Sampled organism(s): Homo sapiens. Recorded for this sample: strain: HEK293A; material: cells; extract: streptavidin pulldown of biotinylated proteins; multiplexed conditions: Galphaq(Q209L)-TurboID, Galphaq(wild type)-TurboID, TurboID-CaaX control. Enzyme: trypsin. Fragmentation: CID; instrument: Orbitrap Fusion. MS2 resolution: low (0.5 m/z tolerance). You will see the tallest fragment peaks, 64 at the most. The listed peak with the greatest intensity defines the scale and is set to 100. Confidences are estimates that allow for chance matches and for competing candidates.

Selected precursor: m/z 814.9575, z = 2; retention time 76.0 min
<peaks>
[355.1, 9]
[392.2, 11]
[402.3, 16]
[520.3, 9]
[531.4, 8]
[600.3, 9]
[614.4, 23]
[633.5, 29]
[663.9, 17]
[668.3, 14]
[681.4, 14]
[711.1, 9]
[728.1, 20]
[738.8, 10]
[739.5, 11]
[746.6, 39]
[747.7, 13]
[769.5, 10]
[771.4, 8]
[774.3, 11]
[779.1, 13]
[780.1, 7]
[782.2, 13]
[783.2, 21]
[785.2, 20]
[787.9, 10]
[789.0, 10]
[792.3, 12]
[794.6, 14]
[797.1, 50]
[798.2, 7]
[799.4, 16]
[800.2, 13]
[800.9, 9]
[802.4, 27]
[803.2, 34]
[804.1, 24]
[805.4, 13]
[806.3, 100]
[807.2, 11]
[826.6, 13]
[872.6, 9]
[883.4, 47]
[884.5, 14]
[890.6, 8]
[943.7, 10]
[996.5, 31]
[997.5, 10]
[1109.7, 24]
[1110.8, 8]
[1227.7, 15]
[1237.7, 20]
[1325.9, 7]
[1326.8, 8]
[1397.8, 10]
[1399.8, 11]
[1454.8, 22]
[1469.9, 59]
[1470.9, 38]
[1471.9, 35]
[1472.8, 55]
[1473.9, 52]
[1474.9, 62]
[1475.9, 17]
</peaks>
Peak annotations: 402.3 -> y_3 +VQR, 531.4 -> y_4 +E, 668.3 -> y_5 +H, 739.5 -> y_6 +A, 826.6 -> y_7 +S, 883.4 -> y_8 +G, 996.5 -> y_9 +L, 1109.7 -> y_10 +L, 1237.7 -> y_11 +Q, 392.2 -> b_1 +(tmtpro)-S, 520.3 -> b_2 +Q, 633.5 -> b_3 +L, 746.6 -> b_4 +L, 890.6 -> b_6 +GS, 1227.7 -> b_9 +AHE, 614.4 -> b_9^2+, 1326.8 -> b_10 +V, 663.9 -> b_10^2+, 1454.8 -> b_11 +Q, 728.1 -> b_11^2+, 943.7 -> b_7-18, 806.3 -> prec-18^2+, 747.7 -> b_4 isotope, 884.5 -> y_8 isotope, 997.5 -> y_9 isotope, 1110.8 -> y_10 isotope
Potential peptides: {"(tmtpro)-SQLLGSAHEVQR": "secure"}
Monoisotopic mass: 1627.8967 Da; Error: +2.3 ppm; Bond coverage: 11 of 11; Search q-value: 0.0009; Protein: Spectrin alpha chain, non-erythrocytic 1 (SPTAN1, Q13813); Location: 1226-1237; Taxon: Homo sapiens; Order not fixed by the main ion series: none